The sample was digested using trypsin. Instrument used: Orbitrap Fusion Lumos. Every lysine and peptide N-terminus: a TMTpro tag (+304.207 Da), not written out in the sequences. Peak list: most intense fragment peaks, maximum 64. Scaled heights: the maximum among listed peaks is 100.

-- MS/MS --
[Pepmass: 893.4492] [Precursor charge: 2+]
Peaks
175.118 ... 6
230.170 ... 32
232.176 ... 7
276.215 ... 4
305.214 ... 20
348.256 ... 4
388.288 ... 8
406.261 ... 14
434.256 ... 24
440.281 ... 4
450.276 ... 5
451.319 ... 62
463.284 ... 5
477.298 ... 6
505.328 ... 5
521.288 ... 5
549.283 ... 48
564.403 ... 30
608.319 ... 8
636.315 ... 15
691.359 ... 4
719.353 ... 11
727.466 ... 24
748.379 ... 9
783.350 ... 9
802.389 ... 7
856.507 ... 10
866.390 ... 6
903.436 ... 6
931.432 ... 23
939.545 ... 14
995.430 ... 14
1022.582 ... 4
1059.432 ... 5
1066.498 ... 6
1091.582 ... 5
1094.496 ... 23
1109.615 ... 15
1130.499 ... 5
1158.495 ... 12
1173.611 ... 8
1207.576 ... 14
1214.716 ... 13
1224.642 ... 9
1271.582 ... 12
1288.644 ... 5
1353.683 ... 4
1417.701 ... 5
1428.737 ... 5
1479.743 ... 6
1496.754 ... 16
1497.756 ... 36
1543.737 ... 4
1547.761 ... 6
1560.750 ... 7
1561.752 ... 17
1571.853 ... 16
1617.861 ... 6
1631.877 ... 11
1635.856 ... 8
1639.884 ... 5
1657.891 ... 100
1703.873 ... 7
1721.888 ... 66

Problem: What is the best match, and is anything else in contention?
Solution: EDSM[Oxidation]M[Oxidation]EYLK (confidence 99%)

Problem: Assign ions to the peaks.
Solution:
451.32: y1
564.40: y2
727.47: y3
856.51: y4
434.26: b1
549.28: b2
636.32: b3
783.35: b4
1059.43: b6
939.55: y5-64
1173.61: y7-64
1288.64: y8-64
719.35: b4-64
866.39: b5-64
995.43: b6-64
1158.50: b7-64
1271.58: b8-64
406.26: a1
521.29: a2
608.32: a3
305.21: whole tag